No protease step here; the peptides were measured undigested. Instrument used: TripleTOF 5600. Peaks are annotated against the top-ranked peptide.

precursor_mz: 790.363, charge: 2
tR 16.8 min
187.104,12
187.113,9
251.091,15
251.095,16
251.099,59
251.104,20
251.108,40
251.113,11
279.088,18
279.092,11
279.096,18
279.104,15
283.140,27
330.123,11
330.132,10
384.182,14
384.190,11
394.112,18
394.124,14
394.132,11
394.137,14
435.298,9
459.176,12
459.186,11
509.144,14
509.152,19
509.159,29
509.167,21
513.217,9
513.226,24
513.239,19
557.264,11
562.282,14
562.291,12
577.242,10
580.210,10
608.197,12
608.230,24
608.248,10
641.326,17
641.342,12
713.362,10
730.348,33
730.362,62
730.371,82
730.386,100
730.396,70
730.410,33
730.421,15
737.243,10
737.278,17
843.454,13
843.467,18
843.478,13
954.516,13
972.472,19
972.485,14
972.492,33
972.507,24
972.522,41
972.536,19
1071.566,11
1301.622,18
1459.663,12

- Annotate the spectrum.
  a2 (251.10), b2 (279.10), internal PAN (283.14), internal DDV (330.13), internal PANT (384.19), b3 (394.12), internal DDVE (459.18), b4 (509.15), internal PANTE (513.23), y5 (562.28), internal PANTEK (641.33), y7 (730.37), y8 (843.45), y9 (972.51), y10 (1071.57), y12 (1301.62)

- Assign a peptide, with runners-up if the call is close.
  DYDDVEIPANTEKA (confident)

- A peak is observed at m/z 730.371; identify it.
  That's y7 at m/z 730.371, in other words the last 7 residues (PANTEKA), charge 1+.

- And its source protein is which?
  SLP adapter and CSK-interacting membrane protein (SCIMP, Q6UWF3), residues 130 to 143.

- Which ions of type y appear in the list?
  y5, y7, y8, y9, y10 and y12.

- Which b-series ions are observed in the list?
  b2, b3 and b4.